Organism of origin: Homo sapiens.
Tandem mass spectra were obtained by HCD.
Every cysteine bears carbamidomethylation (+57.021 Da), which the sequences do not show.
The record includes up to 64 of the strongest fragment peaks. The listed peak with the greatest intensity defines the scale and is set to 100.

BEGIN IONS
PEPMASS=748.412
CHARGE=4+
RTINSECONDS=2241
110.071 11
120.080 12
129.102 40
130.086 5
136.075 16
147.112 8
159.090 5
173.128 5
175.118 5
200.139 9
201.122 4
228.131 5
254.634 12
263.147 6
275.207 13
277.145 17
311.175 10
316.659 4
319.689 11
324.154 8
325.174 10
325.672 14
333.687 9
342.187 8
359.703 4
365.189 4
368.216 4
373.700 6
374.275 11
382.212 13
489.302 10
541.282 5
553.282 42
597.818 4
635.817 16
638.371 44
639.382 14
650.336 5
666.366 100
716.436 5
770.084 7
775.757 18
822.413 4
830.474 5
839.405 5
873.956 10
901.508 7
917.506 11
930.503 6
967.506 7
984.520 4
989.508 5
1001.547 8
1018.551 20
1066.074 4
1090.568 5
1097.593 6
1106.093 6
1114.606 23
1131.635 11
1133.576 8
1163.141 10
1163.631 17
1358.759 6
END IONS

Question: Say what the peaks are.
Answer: 147.112 y1; 275.207 y2; 374.275 y3; 489.302 y4; 830.474 y7; 917.506 y8; 1018.551 y9; 1131.635 y10; 1358.759 y12; 901.508 y16++; 1066.074 y19++; 1114.606 y20++; 1163.141 y21++; 775.757 y21+++; 342.187 b3; 553.282 b5; 277.145 b5++; 666.366 b6; 333.687 b6++; 382.212 b7++; 989.508 b9; 1090.568 b10; 873.956 b16++; 930.503 b17++; 129.102 y1-H2O; 130.086 y1-NH3; 1106.093 y20-NH3++; 325.174 b6-NH3++; 373.700 b7-NH3++; 638.371 a6; 173.128 int. TV-CO; 201.122 int. TV; 324.154 int. PPE

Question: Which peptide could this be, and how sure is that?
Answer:
1. ARNPNLPPETVDSLKNILTSNNIDVKK - 99%

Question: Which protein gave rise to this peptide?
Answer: Apolipoprotein D (APOD, P05090), residues 150 to 176.

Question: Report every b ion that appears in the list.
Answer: b3, b5, b6, b7, b9, b10, b16 and b17.